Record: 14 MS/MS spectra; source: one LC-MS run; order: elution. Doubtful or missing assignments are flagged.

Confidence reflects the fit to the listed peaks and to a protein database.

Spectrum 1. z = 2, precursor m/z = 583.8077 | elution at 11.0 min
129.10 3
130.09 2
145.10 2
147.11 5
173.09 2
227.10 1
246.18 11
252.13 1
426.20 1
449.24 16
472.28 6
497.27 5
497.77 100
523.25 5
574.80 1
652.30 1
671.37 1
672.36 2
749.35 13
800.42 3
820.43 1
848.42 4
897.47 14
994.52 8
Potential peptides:
1. ATPPQ(+0.98)AQPEVK | 60%
2. ATPPQAQ(+0.98)PEVK | 40%
Protein match: Coiled-coil domain-containing protein 92 (CCDC92, Q53HC0)
Identified fragments, assuming the first:
497.77 → y9++
449.24 → y8++
897.47 → y8+
246.18 → y2+
994.52 → y9+
472.28 → y4+
523.25 → PPQ(+0.98)AQ internal
147.11 → y1+
800.42 → y7+
129.10 → y1-H2O+
173.09 → b2+
145.10 → a2+
130.09 → y1-NH3+
574.80 → prec-H2O++
652.30 → PQ(+0.98)AQPE internal
426.20 → PQ(+0.98)AQ internal
227.10 → PQ(+0.98) internal
671.37 → y6+
252.13 → b3-H2O+

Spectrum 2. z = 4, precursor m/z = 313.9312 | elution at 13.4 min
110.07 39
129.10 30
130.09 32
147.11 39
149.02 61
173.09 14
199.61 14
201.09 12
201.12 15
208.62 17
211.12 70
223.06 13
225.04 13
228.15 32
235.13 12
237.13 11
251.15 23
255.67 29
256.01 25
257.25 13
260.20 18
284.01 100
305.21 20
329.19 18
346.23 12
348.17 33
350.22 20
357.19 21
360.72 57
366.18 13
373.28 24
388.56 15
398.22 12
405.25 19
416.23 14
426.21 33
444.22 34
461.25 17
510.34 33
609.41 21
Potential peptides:
1. ARESAEVHLIK | 99%
Modified residues: none
Precursor error: +1.7 ppm
Share of listed intensity explained: 68%
Protein match: Coiled-coil domain-containing protein 92 (CCDC92, Q53HC0)
Identified fragments:
211.12 → b2-NH3+
360.72 → y6-H2O++
110.07 → immonium H
147.11 → y1+
444.22 → b4+
348.17 → EVH-H2O internal
510.34 → y4+
426.21 → b4-H2O+
228.15 → b2+
130.09 → y1-NH3+
129.10 → y1-H2O+
255.67 → y4++
373.28 → y3+
251.15 → HL internal
357.19 → b3+
609.41 → y5+
305.21 → y5++
350.22 → VHL internal
405.25 → y7++
260.20 → y2+
329.19 → a3+
173.09 → AE-CO internal
416.23 → a4+
366.18 → EVH internal
201.09 → AE internal
237.13 → VH internal

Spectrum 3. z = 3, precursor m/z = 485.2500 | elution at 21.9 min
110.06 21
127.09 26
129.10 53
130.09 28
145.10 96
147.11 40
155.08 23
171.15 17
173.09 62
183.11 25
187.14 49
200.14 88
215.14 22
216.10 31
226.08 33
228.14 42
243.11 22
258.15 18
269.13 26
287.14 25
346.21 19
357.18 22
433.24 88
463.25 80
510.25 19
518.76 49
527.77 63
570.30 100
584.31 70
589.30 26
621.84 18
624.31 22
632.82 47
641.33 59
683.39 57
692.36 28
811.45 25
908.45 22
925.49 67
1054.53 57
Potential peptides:
1. ATNLENQLHSAQK | 99%
Modified residues: none
Precursor error: -2.7 ppm
Share of listed intensity explained: 81%
Protein match: Coiled-coil domain-containing protein 92 (CCDC92, Q53HC0)
Identified fragments:
570.30 → y5+
145.10 → a2+
433.24 → y4+
200.14 → NL-CO internal
463.25 → y8++
584.31 → y10++
925.49 → y8+
527.77 → y9++
173.09 → b2+
641.33 → y11++
683.39 → y6+
1054.53 → y9+
129.10 → y1-H2O+
518.76 → y9-H2O++
632.82 → y11-NH3++
228.14 → NL internal
147.11 → y1+
216.10 → TN internal
130.09 → y1-NH3+
269.13 → b3-H2O+
287.14 → b3+
811.45 → y7+
155.08 → b2-H2O+
243.11 → NQ internal
357.18 → NLE internal
346.21 → y3+
258.15 → y2-NH3+

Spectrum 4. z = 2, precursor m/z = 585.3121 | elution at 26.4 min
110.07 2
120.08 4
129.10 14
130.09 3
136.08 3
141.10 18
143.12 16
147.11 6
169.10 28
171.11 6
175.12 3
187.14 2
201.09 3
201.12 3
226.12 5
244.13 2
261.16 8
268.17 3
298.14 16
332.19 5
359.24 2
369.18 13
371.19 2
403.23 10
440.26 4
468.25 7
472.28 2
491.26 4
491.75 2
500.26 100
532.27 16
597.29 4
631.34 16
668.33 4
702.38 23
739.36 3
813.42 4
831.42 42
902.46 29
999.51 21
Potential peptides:
1. GLPAEAVEAANK | 99%
Modified residues: none
Precursor error: +0.7 ppm
Share of listed intensity explained: 92%
Protein match: Proteasomal ubiquitin receptor ADRM1 (ADRM1, Q16186)
Identified fragments:
500.26 → y10++
831.42 → y8+
902.46 → y9+
169.10 → PA internal
702.38 → y7+
999.51 → y10+
141.10 → PA-CO internal
298.14 → PAE internal
143.12 → a2+
631.34 → y6+
532.27 → y5+
129.10 → y1-H2O+
369.18 → PAEA internal
403.23 → y4+
261.16 → y2+
468.25 → b5+
147.11 → y1+
171.11 → b2+
332.19 → y3+
597.29 → PAEAVE internal
491.26 → y10-H2O++
813.42 → y8-H2O+
201.09 → AE internal
130.09 → y1-NH3+
268.17 → b3+
491.75 → y10-NH3++
371.19 → AEAV internal
244.13 → y2-NH3+

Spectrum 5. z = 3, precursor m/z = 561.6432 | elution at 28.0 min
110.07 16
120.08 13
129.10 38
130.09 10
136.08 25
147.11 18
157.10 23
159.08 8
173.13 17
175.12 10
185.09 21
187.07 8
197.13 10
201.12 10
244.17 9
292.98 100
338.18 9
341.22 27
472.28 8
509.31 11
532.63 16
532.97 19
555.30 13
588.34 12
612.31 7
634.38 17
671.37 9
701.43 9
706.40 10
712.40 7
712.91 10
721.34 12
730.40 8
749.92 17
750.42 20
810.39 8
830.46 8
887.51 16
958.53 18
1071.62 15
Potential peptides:
1. SPSGSPVLASYKPAPPK | 99%
Modified residues: none
Precursor error: +2.3 ppm
Share of listed intensity explained: 52%
Protein match: Coiled-coil domain-containing protein 92 (CCDC92, Q53HC0)
Identified fragments:
129.10 → y1-H2O+
341.22 → y3+
136.08 → immonium Y
157.10 → a2+
185.09 → b2+
750.42 → y15++ 13C
532.97 → y16+++ 13C
147.11 → y1+
958.53 → y9+
634.38 → y12++
749.92 → y15++
532.63 → y16+++
887.51 → y8+
1071.62 → y10+
509.31 → y5+
706.40 → y14++
130.09 → y1-NH3+
244.17 → y2+
612.31 → b7+

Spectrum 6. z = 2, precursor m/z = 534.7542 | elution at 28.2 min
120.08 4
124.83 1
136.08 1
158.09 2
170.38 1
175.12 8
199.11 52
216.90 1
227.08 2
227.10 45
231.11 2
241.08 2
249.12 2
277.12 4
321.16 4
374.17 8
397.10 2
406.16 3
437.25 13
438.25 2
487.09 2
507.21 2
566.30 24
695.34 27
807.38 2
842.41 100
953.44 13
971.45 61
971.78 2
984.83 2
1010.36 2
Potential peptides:
1. PEFEEVYR | 99%
Modified residues: none
Precursor error: +1.4 ppm
Share of listed intensity explained: 93%
Protein match: Coiled-coil domain-containing protein 92 (CCDC92, Q53HC0)
Identified fragments:
842.41 → y6+
971.45 → y7+
199.11 → a2+
227.10 → b2+
695.34 → y5+
566.30 → y4+
437.25 → y3+
953.44 → y7-H2O+
175.12 → y1+
374.17 → b3+
321.16 → y2-NH3+
120.08 → immonium F
277.12 → EF internal
406.16 → EFE internal
249.12 → EF-CO internal
158.09 → y1-NH3+
136.08 → immonium Y

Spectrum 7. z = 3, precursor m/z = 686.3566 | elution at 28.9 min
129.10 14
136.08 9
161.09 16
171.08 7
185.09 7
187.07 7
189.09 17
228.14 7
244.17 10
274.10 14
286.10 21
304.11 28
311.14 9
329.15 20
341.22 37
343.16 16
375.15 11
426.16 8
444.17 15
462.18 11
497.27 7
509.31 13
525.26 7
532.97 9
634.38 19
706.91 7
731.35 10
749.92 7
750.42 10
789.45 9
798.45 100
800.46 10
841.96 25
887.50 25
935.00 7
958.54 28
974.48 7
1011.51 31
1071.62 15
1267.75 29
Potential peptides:
1. TSDASPSGSPVLASYKPAPPK | 99%
Modified residues: none
Precursor error: +0.1 ppm
Share of listed intensity explained: 86%
Protein match: Coiled-coil domain-containing protein 92 (CCDC92, Q53HC0)
Identified fragments:
798.45 → y16++
341.22 → y3+
1267.75 → y12+
304.11 → b3+
958.54 → y9+
887.50 → y8+
841.96 → y17++
286.10 → b3-H2O+
329.15 → SPSG internal
634.38 → y12++
189.09 → b2+
343.16 → ASPS internal
161.09 → a2+
1071.62 → y10+
444.17 → b5-H2O+
129.10 → y1-H2O+
274.10 → SDA internal
509.31 → y5+
375.15 → b4+
462.18 → b5+
750.42 → y15++ 13C
244.17 → y2+
800.46 → y7+
789.45 → y16-H2O++
136.08 → immonium Y
185.09 → SP internal
749.92 → y15++
187.07 → DA internal
935.00 → y19++
171.08 → b2-H2O+
525.26 → PSGSPV internal

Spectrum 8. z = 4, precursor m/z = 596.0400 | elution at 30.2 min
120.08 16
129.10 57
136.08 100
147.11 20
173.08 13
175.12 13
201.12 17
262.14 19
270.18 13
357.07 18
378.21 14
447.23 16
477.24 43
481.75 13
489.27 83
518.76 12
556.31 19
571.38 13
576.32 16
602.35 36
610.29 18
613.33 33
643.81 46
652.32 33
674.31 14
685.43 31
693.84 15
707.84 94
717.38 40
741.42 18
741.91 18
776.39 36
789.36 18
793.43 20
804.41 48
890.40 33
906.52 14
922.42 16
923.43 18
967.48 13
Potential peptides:
1. KAMEVDERPTEQYSDIGGLDK | 90%
Modified residues: none
Precursor error: +3.9 ppm
Share of listed intensity explained: 55%
Protein match: 26S proteasome regulatory subunit 6A (PSMC3, P17980)
Identified fragments:
136.08 → immonium Y
707.84 → b12++
489.27 → y5+
129.10 → y1-H2O+
804.41 → y8+
643.81 → b11++
717.38 → y7+
602.35 → y6+
890.40 → b15++
147.11 → y1+
262.14 → y2+
789.36 → b13++
674.31 → b6+
967.48 → y9+

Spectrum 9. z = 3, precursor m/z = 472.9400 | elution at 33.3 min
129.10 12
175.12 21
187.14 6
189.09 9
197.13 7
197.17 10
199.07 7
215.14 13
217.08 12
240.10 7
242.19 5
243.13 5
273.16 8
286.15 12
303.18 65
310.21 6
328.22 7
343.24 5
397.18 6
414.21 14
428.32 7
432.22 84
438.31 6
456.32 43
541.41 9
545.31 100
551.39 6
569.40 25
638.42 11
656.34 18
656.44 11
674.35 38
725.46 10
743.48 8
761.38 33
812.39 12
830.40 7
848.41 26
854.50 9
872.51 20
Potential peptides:
1. KLTLLSSELEQR | 99%
Modified residues: none
Precursor error: -0.2 ppm
Share of listed intensity explained: 92%
Protein match: Coiled-coil domain-containing protein 92 (CCDC92, Q53HC0)
Identified fragments:
545.31 → y4+
432.22 → y3+
303.18 → y2+
456.32 → b4+
674.35 → y5+
761.38 → y6+
848.41 → y7+
569.40 → b5+
175.12 → y1+
872.51 → b8+
656.34 → y5-H2O+
414.21 → y3-H2O+
215.14 → LT internal
217.08 → SE internal
286.15 → y2-NH3+
656.44 → b6+
638.42 → b6-H2O+
725.46 → b7-H2O+
541.41 → a5+
189.09 → SE-CO internal
854.50 → b8-H2O+
273.16 → y4++
197.13 → LT-H2O internal
428.32 → a4+
328.22 → LTL internal
199.07 → SE-H2O internal
830.40 → y7-H2O+
438.31 → b4-H2O+
310.21 → LTL-H2O internal
187.14 → LT-CO internal
551.39 → b5-H2O+
242.19 → b2+
343.24 → b3+
243.13 → EL internal

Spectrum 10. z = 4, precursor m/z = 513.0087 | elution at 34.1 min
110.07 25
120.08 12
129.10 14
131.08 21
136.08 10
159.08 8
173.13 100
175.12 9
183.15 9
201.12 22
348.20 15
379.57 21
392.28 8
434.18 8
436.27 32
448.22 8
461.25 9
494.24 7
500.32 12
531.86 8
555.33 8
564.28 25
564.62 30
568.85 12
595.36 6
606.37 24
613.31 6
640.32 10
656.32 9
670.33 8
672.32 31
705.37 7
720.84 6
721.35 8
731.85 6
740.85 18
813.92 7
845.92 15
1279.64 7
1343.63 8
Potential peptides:
1. SLSAPLHPEFEEVYRFGA | 90%
Modified residues: none
Precursor error: +2.6 ppm
Share of listed intensity explained: 59%
Protein match: Coiled-coil domain-containing protein 92 (CCDC92, Q53HC0)
Identified fragments:
173.13 → a2+
672.32 → y11++
564.62 → y14+++ 13C
110.07 → immonium H
564.28 → y14+++
201.12 → b2+
131.08 → SA-CO internal
740.85 → y12++
845.92 → y14++
348.20 → PLH internal
120.08 → immonium F
136.08 → immonium Y
159.08 → SA internal
1343.63 → y11+
494.24 → y12+++
613.31 → y5+
731.85 → y12-H2O++

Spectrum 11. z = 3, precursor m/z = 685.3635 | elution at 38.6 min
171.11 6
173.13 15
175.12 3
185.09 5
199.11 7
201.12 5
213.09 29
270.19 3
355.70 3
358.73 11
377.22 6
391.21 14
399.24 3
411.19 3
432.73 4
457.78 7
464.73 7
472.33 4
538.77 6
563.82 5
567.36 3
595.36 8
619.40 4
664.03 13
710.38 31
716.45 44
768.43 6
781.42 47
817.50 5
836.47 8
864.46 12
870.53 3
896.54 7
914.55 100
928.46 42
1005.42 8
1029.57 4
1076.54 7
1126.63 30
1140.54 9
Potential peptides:
1. LREPVDAM(+15.99)PDPTPFLLAR | 99%
Modified residues: oxidation on M8
Precursor error: +1.0 ppm
Share of listed intensity explained: 89%
Protein match: Coiled-coil domain-containing protein 92 (CCDC92, Q53HC0)
Identified fragments:
914.55 → y8+
781.42 → b7+
716.45 → y6+
928.46 → b8+
710.38 → b6+
1126.63 → y10+
213.09 → PD internal
391.21 → b7++
664.03 → prec-CH4SO+++
864.46 → b8-CH4SO+
358.73 → y6++
1140.54 → b10+
595.36 → b5+
457.78 → y8++
464.73 → b8++
199.11 → PT internal
1076.54 → b10-CH4SO+
896.54 → y8-H2O+
171.11 → PT-CO internal
817.50 → y7+
185.09 → PD-CO internal
563.82 → y10++
1029.57 → y9+
619.40 → y5+
472.33 → y4+
175.12 → y1+
399.24 → b3+
567.36 → a5+
411.19 → PDPT internal
270.19 → b2+
355.70 → b6++

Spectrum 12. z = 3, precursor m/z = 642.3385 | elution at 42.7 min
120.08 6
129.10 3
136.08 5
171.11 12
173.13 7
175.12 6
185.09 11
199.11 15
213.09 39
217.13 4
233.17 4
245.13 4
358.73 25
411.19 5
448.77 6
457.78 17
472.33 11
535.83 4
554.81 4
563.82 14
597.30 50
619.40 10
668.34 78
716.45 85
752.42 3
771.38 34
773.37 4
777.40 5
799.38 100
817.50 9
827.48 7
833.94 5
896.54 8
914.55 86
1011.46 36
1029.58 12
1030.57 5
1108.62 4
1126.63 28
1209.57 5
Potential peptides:
1. REPVDAMPDPTPFLLAR | 99%
Modified residues: none
Precursor error: +3.1 ppm
Share of listed intensity explained: 93%
Protein match: Coiled-coil domain-containing protein 92 (CCDC92, Q53HC0)
Identified fragments:
799.38 → b7+
914.55 → y8+
716.45 → y6+
668.34 → b6+
597.30 → b5+
213.09 → PD internal
1011.46 → b9+
771.38 → a7+
1126.63 → y10+
358.73 → y6++
457.78 → y8++
199.11 → PT internal
563.82 → y10++
171.11 → PT-CO internal
1029.58 → y9+
472.33 → y4+
185.09 → PD-CO internal
619.40 → y5+
817.50 → y7+
896.54 → y8-H2O+
448.77 → y8-H2O++
120.08 → immonium F
175.12 → y1+
411.19 → PDPT internal
1209.57 → b11+
245.13 → PF internal
217.13 → PF-CO internal
1108.62 → y10-H2O+
554.81 → y10-H2O++

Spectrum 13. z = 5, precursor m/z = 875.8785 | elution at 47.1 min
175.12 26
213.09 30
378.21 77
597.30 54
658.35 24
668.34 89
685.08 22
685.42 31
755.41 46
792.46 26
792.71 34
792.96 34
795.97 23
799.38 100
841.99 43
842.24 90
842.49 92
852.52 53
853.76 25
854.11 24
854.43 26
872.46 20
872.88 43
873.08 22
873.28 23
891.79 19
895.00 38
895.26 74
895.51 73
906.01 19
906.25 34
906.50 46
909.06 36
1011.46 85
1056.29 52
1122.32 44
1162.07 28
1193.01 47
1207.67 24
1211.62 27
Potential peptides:
1. REPVDAMPDPTPFLLARESAEVHLIKERPLVIPPIASDR | 90%
Modified residues: none
Precursor error: +0.9 ppm
Share of listed intensity explained: 56%
Protein match: Coiled-coil domain-containing protein 92 (CCDC92, Q53HC0)
Identified fragments:
799.38 → b7+
668.34 → b6+
1011.46 → b9+
378.21 → y7++
597.30 → b5+
852.52 → y15++
1056.29 → y28+++
1193.01 → y32+++
755.41 → y7+
1122.32 → y30+++
909.06 → y16++
685.42 → y18+++ 13C
213.09 → PD internal
1162.07 → b21++
1211.62 → b22++
175.12 → y1+
853.76 → b23+++
1207.67 → b32+++
658.35 → y6+
795.97 → y14++
685.08 → y18+++
872.46 → prec-NH3^5

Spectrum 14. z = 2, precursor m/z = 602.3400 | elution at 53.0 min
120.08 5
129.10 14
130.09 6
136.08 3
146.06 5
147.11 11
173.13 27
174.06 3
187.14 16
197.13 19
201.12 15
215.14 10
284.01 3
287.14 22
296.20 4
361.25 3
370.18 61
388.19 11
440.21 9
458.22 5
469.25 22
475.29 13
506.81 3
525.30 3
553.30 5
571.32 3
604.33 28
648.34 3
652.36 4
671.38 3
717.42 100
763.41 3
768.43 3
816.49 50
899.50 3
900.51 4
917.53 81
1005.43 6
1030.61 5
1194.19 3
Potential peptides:
1. (+42.01)-MITVLENTIK | 99%
Modified residues: acetylation on the N-terminus
Precursor error: +6.1 ppm
Share of listed intensity explained: 89%
Protein match: Coiled-coil domain-containing protein 92 (CCDC92, Q53HC0)
Identified fragments:
717.42 → y6+
917.53 → y8+
370.18 → b3-H2O+
816.49 → y7+
604.33 → y5+
173.13 → TV-CO internal
287.14 → b2+
469.25 → b4-H2O+
197.13 → IT-H2O internal
187.14 → IT-CO internal
201.12 → TV internal
129.10 → y1-H2O+
475.29 → y4+
388.19 → b3+
147.11 → y1+
215.14 → IT internal
130.09 → y1-NH3+
458.22 → LENT internal
146.06 → a1+
1030.61 → y9+
900.51 → y8-NH3+
506.81 → y9-H2O++
361.25 → y3+
174.06 → b1+

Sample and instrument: Species of origin: Homo sapiens. MS/MS fragmentation: HCD.